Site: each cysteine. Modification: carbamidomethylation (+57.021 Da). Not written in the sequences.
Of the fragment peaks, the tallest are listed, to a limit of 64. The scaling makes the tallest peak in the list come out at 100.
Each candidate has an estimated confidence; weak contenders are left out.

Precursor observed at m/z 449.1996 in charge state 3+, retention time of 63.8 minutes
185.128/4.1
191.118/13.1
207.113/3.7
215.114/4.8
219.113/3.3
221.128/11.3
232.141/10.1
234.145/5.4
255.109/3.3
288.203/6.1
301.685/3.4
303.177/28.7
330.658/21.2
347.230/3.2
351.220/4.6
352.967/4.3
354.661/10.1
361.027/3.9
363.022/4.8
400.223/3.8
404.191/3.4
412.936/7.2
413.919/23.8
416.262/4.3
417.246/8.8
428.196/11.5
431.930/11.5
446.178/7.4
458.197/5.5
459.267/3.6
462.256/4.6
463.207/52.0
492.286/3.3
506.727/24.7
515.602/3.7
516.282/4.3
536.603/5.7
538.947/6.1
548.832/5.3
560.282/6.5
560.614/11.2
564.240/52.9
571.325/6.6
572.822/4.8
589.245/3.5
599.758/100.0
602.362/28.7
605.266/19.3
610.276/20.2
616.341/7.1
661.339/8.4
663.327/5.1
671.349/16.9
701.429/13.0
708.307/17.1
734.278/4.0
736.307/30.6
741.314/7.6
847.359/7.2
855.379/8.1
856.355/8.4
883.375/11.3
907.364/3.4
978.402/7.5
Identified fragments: 232.141 y2 +GR, 303.177 y3 +A, 463.207 y4 +C, 610.276 y5 +F, 741.314 y6 +M, 506.727 y8²⁺ +RD, 564.240 y9²⁺ +D, 599.758 y10²⁺ +A, 219.113 b2 +FA, 605.266 b5 +DRD, 736.307 b6 +M, 883.375 b7 +F, 215.114 y2-NH3, 446.178 y4-NH3, 191.118 a2, 855.379 a7, 458.197 internal ADRD
Putative IDs:
1) FADRDMFCAGR	0.99
Modified residues: only the fixed ones
Molecular formula: C56H84N18O17S2
Precursor error: +4.9 ppm
Bond coverage: 8 of 10
Protein: T-complex protein 1 subunit eta (CCT7, Q99832)
Location: 303-313
Taxon: Homo sapiens
Measured neutral mass: 1344.577 Da
Stretches of unproven order: R4-D5, G10-R11

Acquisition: Species: Homo sapiens. Conditions of this sample: run type: fraction series; material: cell lysate tryptic digest; method: 2D SCX-RP UHPLC-MS/MS, long gradients; fraction: SCX 100 mM salt step. Ions fragmented via HCD.